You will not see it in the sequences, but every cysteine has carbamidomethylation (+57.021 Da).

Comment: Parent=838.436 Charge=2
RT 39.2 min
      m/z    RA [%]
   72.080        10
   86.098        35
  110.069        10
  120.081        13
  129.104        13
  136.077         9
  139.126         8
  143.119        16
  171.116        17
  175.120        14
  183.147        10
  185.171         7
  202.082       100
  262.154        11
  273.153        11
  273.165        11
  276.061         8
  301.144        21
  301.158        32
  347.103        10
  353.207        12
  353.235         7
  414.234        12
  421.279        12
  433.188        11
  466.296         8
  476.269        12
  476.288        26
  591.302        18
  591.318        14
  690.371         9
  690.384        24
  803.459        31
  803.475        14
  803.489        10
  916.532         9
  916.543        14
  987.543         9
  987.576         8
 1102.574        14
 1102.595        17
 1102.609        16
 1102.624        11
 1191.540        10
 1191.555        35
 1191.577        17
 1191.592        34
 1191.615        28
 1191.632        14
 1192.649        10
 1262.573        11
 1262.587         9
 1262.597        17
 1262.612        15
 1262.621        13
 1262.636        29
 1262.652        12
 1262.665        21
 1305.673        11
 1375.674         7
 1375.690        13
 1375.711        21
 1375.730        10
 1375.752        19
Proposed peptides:
* SNVLCDALLVDTISR (confident, 99%)
Modified residues: only the fixed ones
Monoisotopic mass: 1674.8611 Da
Backbone bonds with an ion: 12 of 14
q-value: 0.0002
Protein match: Fe-S cluster assembly protein SufB (sufB, A0A2U8NUK7)
Protein positions: 379-393
Organism: Streptomyces globisporus
Order taken from the database: S1-N2, T12-I13
Assigned peaks: b2 = 202.08 | immonium L/I = 86.10 | y7 = 803.46 | y11 = 1262.64 | y4 = 476.29 | y6 = 690.38 | y5 = 591.30 | y10 = 1102.61 | y1 = 175.12 | y8 = 916.54 | b4 = 414.23 | y2 = 262.15 | a3 = 273.15 | int CDA = 347.10 | immonium V = 72.08 | y12 = 1375.73 | y9 = 987.58

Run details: In terms of species, the sample is from Streptomyces globisporus. The sample: material: mycelium; setting: rhizosphere isolate of wild medicinal plants; medium: ISP-4 broth; time: 3 days growth; extract: intracellular proteins, tryptic digest. The proteins had been digested by trypsin. Data acquired on TripleTOF 5600.